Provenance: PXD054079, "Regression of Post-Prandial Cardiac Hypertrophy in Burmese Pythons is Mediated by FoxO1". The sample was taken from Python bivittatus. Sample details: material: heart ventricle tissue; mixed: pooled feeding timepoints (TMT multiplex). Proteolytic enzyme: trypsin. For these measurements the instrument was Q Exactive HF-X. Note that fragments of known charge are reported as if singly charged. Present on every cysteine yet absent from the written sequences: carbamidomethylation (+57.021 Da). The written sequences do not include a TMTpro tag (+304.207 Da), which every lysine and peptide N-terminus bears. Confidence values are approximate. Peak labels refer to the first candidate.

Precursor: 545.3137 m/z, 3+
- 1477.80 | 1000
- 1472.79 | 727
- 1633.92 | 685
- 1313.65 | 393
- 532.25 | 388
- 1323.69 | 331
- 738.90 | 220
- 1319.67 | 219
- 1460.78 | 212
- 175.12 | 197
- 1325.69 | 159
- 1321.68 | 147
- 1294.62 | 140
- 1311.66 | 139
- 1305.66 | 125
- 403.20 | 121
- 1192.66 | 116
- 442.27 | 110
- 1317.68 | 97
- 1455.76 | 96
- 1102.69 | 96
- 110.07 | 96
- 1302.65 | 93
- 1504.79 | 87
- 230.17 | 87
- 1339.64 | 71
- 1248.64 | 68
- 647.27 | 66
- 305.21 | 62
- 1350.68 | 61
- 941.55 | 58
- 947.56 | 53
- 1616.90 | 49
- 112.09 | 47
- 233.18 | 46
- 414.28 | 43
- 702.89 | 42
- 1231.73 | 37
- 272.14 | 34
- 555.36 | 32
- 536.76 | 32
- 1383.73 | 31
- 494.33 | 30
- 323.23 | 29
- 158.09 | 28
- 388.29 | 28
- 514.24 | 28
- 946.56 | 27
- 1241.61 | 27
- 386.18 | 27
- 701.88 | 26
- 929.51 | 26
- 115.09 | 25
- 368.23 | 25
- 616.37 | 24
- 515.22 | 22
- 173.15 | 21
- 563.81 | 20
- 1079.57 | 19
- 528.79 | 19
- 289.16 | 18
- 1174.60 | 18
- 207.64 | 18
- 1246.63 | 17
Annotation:
175.12 y1 +R
289.16 y2 +N
403.20 y3 +N
532.25 y4 +E
647.27 y5 +D
1079.57 y6 +K
1192.66 y7 +L
442.27 b1 +H
555.36 b2 +L
494.33 b3^2 +K
1102.69 b4 +D
1231.73 b5 +E
616.37 b5^2
158.09 y1-NH3
272.14 y2-NH3
386.18 y3-NH3
514.24 y4-H2O
515.22 y4-NH3
414.28 a1
1633.92 prec
110.07 H immonium
112.09 R-NH3 immonium
305.21 whole tag
Call: HLKDENNR
Reliability: confident
PTMs: only the fixed ones
Elemental formula: C57[13C]14H118N18[15N]4O21
Precursor error: -0.0 ppm
Explained intensity: 31%
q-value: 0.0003
Protein match: Dynactin subunit 1 (DCTN1, A0A9F5JBJ0)
Protein positions: 1078-1085
Protein's organism: Python bivittatus
Neutral mass: 1632.919 Da
Order not shown by the fragments: none